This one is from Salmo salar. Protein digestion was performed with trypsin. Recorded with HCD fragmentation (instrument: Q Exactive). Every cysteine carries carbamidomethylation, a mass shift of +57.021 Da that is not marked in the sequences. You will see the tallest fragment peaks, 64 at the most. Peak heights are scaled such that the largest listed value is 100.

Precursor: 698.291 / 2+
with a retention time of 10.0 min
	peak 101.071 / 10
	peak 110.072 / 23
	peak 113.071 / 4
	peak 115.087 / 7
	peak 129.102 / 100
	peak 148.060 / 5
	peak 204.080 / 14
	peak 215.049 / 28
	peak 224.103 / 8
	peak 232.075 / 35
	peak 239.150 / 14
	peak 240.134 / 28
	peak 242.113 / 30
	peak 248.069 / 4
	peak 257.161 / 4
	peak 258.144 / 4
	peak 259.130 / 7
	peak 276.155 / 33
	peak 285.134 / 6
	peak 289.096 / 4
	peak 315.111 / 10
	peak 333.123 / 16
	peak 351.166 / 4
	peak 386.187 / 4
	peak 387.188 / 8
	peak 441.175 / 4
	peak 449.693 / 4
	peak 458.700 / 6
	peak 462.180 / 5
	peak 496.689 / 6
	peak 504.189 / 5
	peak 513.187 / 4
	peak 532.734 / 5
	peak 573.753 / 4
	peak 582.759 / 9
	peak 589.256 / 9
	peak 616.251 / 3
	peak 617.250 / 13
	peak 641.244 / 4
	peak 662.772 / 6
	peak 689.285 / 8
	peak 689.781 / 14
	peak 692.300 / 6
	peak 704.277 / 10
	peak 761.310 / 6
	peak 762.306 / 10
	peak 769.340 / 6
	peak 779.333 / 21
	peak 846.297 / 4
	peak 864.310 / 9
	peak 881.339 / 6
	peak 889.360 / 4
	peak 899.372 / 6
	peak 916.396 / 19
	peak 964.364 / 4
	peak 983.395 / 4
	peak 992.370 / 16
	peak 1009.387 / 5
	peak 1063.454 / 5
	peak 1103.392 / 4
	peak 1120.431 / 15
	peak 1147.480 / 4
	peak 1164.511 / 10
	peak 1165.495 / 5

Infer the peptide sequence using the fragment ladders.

The precursor at m/z 698.291, charge 2+, has a neutral mass of 1394.567 Da.

Stepping through the y ions from the C-terminus, beginning from water plus a proton (19.018):
y1 148.060: +129.042 = E
y2 276.155: +128.095 = K
y? 692.300: +416.145 = an unresolved gap
y? 779.333: +87.033 = S
y? 916.396: +137.063 = H
y? 1063.454: +147.058 = F
y? 1164.511: +101.057 = T
What remains between the final y ion and the whole peptide (MH+)? 231.06 = perhaps A + C(+57.02) (order unknown)

Series: b; read from: N-terminus; start: a proton (1.007):
b2 232.075: +231.068 = perhaps A + C(+57.02) (order unknown)
b3 333.123: +101.048 = T
b5 617.250: +284.127 = perhaps F + H (order unknown)
b6 704.277: +87.027 = S
b7 864.310: +160.033 = C(+57.02)
b8 992.370: +128.060 = Q
b9 1120.431: +128.061 = Q
From the last b ion to the whole peptide (MH+ - H2O): 257.13 = perhaps A + W, or E + K, or R + T (order unknown)

These singly charged ions give only part of the sequence: [231.068]TFHSCQQKE.

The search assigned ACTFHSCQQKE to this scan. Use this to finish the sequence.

- AC[+57.0215]: calculated 231.068, observed 231.068
The whole peptide comes to 1394.571 Da, against 1394.567 measured.

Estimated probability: 99%
Ions assigned:
* 232.075 = b2
* 276.155 = y2
* 110.072 = imm. H
* 779.333 = y6
* 916.396 = y7
* 333.123 = b3
* 992.370 = b8
* 1120.431 = b9
* 204.080 = a2
* 689.781 = prec-NH3^2+
* 617.250 = b5
* 315.111 = b3-H2O
* 101.071 = imm. Q
* 762.306 = y6-NH3
* 1164.511 = y9
* 704.277 = b6
* 589.256 = a5
* 864.310 = b7
* 582.759 = y9^2+
* 689.285 = prec-H2O^2+
* 387.188 = y3-NH3
* 259.130 = y2-NH3
* 692.300 = y5
* 899.372 = y7-NH3
* 662.772 = y10^2+
* 285.134 = int FH
* 458.700 = y7^2+
* 496.689 = b8^2+
* 148.060 = y1
* 1063.454 = y8
* 462.180 = b4-H2O
* 504.189 = int SCQQ
* 573.753 = y9-H2O^2+
* 257.161 = int QK
* 1147.480 = y9-NH3
* 846.297 = b7-H2O
* 289.096 = int CQ
* 248.069 = int SC
* 258.144 = y2-H2O
* 513.187 = int HSCQ
* 449.693 = y7-H2O^2+
* 616.251 = b10-NH3^2+